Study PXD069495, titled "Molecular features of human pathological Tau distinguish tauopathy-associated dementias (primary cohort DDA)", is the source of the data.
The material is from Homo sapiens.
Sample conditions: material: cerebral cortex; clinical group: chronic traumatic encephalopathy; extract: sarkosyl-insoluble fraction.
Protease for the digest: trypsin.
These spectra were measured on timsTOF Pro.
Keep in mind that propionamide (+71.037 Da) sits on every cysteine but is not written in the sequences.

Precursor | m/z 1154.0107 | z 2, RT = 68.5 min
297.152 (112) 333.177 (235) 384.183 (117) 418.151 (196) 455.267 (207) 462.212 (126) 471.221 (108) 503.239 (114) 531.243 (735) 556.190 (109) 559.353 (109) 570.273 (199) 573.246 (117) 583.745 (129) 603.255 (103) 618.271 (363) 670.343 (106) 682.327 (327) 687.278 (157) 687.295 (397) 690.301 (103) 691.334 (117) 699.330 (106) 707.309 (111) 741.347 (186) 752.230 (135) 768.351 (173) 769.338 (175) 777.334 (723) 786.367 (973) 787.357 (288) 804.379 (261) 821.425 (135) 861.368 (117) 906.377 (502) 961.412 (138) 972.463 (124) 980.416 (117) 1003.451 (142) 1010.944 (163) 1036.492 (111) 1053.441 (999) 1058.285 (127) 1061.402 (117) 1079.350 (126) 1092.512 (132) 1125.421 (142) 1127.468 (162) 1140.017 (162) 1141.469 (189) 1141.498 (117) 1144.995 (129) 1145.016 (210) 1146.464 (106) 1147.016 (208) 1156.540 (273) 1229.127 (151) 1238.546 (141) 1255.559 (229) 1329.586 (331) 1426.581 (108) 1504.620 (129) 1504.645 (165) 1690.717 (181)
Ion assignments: y3 +GEK 333.177, y4 +E 462.212, y6 +NN 690.301, y7 +S 777.334, y8 +E 906.377, y9 +F 1053.441, y11 +YI 1329.586, b4 418.151, b5 +L 531.243, b6 +S 618.271, b8 +SV 804.379, b10 +CY 1141.469, b7-H2O 687.295, b8-H2O 786.367, b8-NH3 787.357, b9-NH3 961.412, parent-H2O^2+ 1144.995
Best match: SESNLSSVCYIFESNNEGEK
Est. probability: 99%
Modifications: only the fixed ones; Intensity explained: 49%; Bonds covered: 12 of 19; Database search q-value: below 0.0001; Taxon: Homo sapiens; Measured neutral mass: 2306.007 Da; Residues whose order the peaks leave open: S1-N4, S7-V8, G18-K20